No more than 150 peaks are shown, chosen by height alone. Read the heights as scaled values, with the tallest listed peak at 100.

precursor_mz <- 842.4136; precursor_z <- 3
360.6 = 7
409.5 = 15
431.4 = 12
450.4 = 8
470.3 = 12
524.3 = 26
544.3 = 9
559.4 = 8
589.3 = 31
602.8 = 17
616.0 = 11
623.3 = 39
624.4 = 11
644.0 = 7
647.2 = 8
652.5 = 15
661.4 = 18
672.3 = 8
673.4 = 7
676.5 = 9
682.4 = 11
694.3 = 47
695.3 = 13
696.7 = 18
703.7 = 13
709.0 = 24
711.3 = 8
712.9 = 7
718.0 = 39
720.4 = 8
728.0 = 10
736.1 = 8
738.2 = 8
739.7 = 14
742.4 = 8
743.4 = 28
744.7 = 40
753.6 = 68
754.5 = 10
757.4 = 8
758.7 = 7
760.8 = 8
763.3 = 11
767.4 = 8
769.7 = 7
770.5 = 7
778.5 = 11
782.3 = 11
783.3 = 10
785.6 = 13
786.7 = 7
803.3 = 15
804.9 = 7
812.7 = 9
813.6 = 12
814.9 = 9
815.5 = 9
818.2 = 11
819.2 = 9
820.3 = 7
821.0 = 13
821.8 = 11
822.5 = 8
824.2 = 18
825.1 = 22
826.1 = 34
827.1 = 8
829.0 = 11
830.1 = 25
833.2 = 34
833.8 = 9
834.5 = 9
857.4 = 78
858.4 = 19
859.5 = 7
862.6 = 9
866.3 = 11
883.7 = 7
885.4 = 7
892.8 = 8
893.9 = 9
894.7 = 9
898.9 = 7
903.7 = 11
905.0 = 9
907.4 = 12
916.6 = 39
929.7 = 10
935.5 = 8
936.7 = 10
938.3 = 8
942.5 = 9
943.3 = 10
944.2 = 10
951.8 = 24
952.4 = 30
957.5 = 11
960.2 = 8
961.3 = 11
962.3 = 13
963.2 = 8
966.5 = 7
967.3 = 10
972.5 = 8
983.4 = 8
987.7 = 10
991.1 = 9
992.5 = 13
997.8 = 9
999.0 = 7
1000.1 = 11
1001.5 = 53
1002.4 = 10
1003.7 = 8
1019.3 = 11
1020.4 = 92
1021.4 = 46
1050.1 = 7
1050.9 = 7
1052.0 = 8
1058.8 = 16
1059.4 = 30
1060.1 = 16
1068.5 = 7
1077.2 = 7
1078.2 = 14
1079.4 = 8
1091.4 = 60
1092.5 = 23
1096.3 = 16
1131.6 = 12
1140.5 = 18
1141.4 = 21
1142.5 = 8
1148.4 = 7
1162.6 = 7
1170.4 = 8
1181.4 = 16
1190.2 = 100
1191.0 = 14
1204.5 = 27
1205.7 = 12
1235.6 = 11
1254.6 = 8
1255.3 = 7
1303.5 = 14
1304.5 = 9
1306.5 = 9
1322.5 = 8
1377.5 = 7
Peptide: ENQDEFKAPYVIAYYAVDYVK
Probability: 99%
Molecular formula: C119H169N25O36; Mass error: +1.1 ppm; Backbone bonds with an ion: 13 of 20; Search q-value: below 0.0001; Protein match: Protein disulfide-isomerase (BEMITA_LOCUS10188, A0A9P0F4F9); Position in protein: 243-263; Species: Bemisia tabaci; Precursor neutral mass: 2524.219 Da
What each peak is:
* 524.3 = y(4)
* 602.8 = y(10)^2 or b(10)-H2O^2
* 623.3 = y(5)
* 624.4 = y(5)+i
* 652.5 = y(11)^2 or b(11)-H2O^2
* 661.4 = b(11)^2
* 694.3 = y(6)
* 695.3 = y(6)+i
* 718.0 = b(12)^2
* 753.6 = b(13)^2
* 763.3 = b(6)
* 782.3 = y(13)^2
* 818.2 = y(14)^2
* 857.4 = y(7)
* 858.4 = y(7)+i
* 916.6 = b(15)^2
* 952.4 = b(16)^2
* 962.3 = b(8)
* 963.2 = b(8)+i
* 1001.5 = b(17)^2
* 1020.4 = y(8)
* 1021.4 = y(8)+i
* 1059.4 = b(9)
* 1091.4 = y(9)
* 1092.5 = y(9)+i
* 1140.5 = b(19)^2
* 1190.2 = b(20)^2

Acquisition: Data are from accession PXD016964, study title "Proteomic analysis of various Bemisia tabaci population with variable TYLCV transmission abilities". Taxon: Bemisia tabaci. Sample details: material: whole adult insects; medium: cotton seedlings. For digestion, trypsin was used. These spectra were measured on LTQ Orbitrap Velos. The fragment scans are low resolution (about ±0.5 m/z).